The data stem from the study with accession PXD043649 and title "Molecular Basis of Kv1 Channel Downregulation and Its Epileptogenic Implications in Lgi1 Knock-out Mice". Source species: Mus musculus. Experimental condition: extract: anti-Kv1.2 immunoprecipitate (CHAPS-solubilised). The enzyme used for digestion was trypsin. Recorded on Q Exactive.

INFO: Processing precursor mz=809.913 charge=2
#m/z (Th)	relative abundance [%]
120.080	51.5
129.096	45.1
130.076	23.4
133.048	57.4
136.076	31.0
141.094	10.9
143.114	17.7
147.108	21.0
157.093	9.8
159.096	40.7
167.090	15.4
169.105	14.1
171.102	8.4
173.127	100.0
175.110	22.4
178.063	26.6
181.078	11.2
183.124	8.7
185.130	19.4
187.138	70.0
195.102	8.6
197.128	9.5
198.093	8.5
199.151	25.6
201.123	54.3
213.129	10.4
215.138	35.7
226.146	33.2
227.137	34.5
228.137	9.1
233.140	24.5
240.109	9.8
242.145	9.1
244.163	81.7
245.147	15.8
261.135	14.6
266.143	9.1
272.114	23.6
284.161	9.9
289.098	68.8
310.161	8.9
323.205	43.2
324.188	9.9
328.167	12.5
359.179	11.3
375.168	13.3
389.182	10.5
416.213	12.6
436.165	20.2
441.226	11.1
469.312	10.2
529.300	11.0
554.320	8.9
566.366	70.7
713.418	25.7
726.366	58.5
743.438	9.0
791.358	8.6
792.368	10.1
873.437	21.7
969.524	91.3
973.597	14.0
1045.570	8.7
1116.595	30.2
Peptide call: TLC(+57.02)QFPETLLGDPK - 99%
Protein: Potassium voltage-gated channel subfamily A member 3 (Kcna3, P16390)
Protein positions: 74-87
Species: Mus musculus
Measured neutral mass: 1617.811 Da
Stretches of unproven order: T1-L2, P6-E7, T8-L9, G11-D12, P13-K14
Fragment matches: Imm-F (120.080); b(2)-H2O (197.128); b(2) (215.138); y(2)-NH3 (227.137); y(2) (244.163); b(3) (375.168); y(4) (416.213); internal C(+57.02)QF (436.165); y(5) (529.300); internal PETLL (554.320); y(7) (743.438); y(9) (969.524); y(10) (1116.595)